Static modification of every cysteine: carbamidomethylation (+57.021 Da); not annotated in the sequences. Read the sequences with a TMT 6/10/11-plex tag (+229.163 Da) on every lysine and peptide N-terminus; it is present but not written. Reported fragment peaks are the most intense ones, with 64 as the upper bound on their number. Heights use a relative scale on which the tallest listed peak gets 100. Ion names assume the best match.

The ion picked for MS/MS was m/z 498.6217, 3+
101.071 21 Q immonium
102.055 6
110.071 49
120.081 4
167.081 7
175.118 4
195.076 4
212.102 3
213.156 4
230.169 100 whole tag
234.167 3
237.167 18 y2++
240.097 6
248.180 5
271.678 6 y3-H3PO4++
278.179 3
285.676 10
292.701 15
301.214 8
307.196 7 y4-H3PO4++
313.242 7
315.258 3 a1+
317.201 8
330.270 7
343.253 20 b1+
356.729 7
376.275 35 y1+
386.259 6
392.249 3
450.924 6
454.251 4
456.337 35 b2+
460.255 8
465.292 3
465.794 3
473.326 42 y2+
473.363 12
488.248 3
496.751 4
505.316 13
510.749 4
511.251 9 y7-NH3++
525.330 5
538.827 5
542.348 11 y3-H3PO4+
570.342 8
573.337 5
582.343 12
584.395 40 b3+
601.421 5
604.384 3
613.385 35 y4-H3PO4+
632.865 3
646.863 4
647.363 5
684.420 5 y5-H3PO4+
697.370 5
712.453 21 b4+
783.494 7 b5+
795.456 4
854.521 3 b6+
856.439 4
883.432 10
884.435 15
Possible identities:
* ILQQAAS[Phospho]PK (99%)
Modifications: phosphorylation on S7 | Formula: C58[13C]8H115N14[15N]2O20P | Mass error: +0.8 ppm | Explained intensity: 56% | Bonds covered: 8 of 8 | From protein: GATA zinc finger domain containing 2Ab isoform X1 (gatad2ab, A0A0R4IN87) | Residues: 582-590 | Taxon: Danio rerio | Measured neutral mass: 1492.843 Da

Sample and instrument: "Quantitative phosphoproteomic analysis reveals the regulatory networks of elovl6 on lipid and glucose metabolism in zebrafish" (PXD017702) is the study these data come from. Taxonomy: Danio rerio. Protein digestion was performed with trypsin. Instrument: Q Exactive Plus; fragmentation: HCD.